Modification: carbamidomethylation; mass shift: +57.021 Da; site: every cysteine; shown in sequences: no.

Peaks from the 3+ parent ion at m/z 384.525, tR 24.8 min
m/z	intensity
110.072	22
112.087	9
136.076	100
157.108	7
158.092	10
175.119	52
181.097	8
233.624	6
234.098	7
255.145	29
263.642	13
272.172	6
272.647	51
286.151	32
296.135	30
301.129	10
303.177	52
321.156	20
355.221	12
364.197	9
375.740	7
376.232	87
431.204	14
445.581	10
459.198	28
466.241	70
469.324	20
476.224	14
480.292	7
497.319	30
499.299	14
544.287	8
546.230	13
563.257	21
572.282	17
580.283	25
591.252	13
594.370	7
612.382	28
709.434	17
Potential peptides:
- GTHYINYQR, probability 99%
Elemental formula: C51H74N16O15 | Calculated monoisotopic mass: 1150.5520 Da | Matched intensity: 55% | Bonds covered: 6 of 8 | Order not shown by the fragments: G1-H3
Fragment assignments: 136.076 = immonium Y; 466.241 = y(3); 303.177 = y(2); 175.119 = y(1); 286.151 = y(2)-NH3; 296.135 = b(3); 459.198 = b(4); 580.283 = y(4); 110.072 = immonium H; 563.257 = y(4)-NH3; 572.282 = b(5); 431.204 = a(4); 301.129 = internal-HY; 158.092 = y(1)-NH3; 112.087 = immonium R-NH3; 544.287 = a(5); 157.108 = y(1)-H2O; 233.624 = y(3)++

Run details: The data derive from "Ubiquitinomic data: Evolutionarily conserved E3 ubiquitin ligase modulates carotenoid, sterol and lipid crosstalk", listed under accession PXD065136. The origin of the sample is Phaffia rhodozyma. Recorded for this sample: strain: CBS 6938; material: cells; time: 12 h culture; extract: K-ε-GG ubiquitin remnant peptide enrichment. The protease here was trypsin. The peptide ions were fragmented by HCD; the mass spectrometer was Q Exactive HF-X.